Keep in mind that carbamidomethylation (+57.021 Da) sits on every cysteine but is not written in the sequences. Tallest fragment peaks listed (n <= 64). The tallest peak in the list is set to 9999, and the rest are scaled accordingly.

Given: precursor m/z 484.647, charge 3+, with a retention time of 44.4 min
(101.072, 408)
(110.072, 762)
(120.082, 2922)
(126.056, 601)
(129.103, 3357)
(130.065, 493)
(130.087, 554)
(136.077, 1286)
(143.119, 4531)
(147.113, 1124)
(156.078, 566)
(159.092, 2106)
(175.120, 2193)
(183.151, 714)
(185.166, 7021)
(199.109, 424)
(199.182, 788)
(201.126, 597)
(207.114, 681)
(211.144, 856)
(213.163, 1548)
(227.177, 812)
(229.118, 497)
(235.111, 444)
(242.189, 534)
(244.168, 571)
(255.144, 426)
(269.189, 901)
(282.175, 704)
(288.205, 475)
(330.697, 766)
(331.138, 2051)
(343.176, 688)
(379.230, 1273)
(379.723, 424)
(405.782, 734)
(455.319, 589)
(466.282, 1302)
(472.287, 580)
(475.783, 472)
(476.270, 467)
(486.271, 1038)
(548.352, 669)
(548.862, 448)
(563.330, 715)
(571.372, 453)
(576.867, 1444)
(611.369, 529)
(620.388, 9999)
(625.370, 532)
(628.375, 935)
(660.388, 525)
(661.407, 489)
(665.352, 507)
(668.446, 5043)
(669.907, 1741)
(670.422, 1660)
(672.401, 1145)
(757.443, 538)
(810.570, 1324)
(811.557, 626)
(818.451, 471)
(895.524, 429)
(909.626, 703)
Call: LVSGWVK(+14.02)PIIIGR
Match probability: 90%
Runners-up: none
Modifications: methylation on K7; Monoisotopic mass: 1450.9024 Da; Cleavages seen: 8 of 12; From protein: Isocitrate dehydrogenase [NADP] cytoplasmic (IDH1, O75874)
Fragment annotation:
159.092 → imm(W)
175.120 → y1
183.151 → int. PI-CO
185.166 → a2
199.182 → int. II-CO
211.144 → int. PI
213.163 → b2
227.177 → int. II
242.189 → int. VK(+14.02)
331.138 → int. SGW
343.176 → int. GWV
405.782 → y7 2+
455.319 → y8 2+
548.352 → y9 2+
576.867 → y10 2+
611.369 → y11-H2O 2+
620.388 → y11 2+
661.407 → y12-NH3 2+
668.446 → y6
669.907 → y12 2+
810.570 → y7
909.626 → y8

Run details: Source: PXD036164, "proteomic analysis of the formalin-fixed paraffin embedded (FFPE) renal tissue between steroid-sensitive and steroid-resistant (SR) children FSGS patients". The biological source of the sample is Homo sapiens. Conditions of this sample: material: kidney biopsy, formalin-fixed paraffin-embedded; clinical group: focal segmental glomerulosclerosis (children). Proteins were cut into peptides with trypsin. These are HCD spectra acquired on Q Exactive HF.